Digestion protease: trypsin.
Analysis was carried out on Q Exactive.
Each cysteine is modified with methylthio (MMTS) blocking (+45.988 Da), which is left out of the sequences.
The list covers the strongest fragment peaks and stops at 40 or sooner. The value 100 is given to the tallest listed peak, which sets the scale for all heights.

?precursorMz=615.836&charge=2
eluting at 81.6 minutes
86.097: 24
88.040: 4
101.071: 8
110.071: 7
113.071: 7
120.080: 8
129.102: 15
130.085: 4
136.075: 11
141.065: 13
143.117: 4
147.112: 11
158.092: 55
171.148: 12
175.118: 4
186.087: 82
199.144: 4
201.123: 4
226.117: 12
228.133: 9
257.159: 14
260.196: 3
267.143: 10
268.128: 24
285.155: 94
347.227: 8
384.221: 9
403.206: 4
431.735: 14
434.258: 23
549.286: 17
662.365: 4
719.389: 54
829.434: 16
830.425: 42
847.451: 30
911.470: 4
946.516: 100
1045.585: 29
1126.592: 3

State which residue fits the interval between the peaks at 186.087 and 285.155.
They sit 99.068 apart, and that matches valine (V) (residue mass 99.068).

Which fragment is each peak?
147.112 [y1 +K], 260.196 [y2 +L], 347.227 [y3 +S], 434.258 [y4 +S], 549.286 [y5 +D], 662.365 [y6 +I], 719.389 [y7 +G], 847.451 [y8 +Q], 946.516 [y9 +V], 1045.585 [y10 +V], 186.087 [b2 +NA], 285.155 [b3 +V], 384.221 [b4 +V], 129.102 [y1-H2O], 130.085 [y1-NH3], 829.434 [y8-H2O], 830.425 [y8-NH3], 267.143 [b3-H2O], 268.128 [b3-NH3], 158.092 [a2], 257.159 [a3], 171.148 [int VV-CO], 199.144 [int VV], 201.123 [int SL], 228.133 [int VQ], 86.097 [immonium L/I], 88.040 [immonium D], 101.071 [immonium Q]

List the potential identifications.
NAVVQGIDSSLK 99%

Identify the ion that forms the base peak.
m/z 946.516, ion y9, the last 9 residues (VQGIDSSLK), charge 1+.